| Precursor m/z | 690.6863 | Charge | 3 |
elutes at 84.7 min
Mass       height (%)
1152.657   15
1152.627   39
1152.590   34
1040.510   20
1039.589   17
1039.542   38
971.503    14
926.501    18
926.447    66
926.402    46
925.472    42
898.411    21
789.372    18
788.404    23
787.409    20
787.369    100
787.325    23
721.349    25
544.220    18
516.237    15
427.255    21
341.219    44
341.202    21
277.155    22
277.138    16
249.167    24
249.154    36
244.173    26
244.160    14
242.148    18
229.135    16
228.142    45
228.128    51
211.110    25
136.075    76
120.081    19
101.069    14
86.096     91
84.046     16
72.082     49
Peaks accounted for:
244.160	y2
787.369	y6
277.155	b2
971.503	b8
898.411	y7-NH3
249.154	a2
544.220	PEMW internal
84.046	imm E-H2O
86.096	imm L/I
101.069	imm Q
136.075	imm Y
Top hit: YIMLSSLYALQPEMWPK
Conf.: highly likely
Other contenders: n/a
Bond coverage: 4 of 16 | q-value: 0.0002 | Source protein: NAD-dependent epimerase/dehydratase (Lreu_1882, A5VMP5) | Species: Limosilactobacillus reuteri | Measured neutral mass: 2069.037 Da | Order not fixed by the main ion series: Y1-I2, M3-Y8, A9-Q11, P12-W15, P16-K17

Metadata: Sample details: organism: Lactobacillus reuteri; strain: ATCC 23272; material: cell pellet; time: 60 h growth; medium: MRS broth, anaerobic. For digestion, trypsin was used. Which instrument? TripleTOF 5600.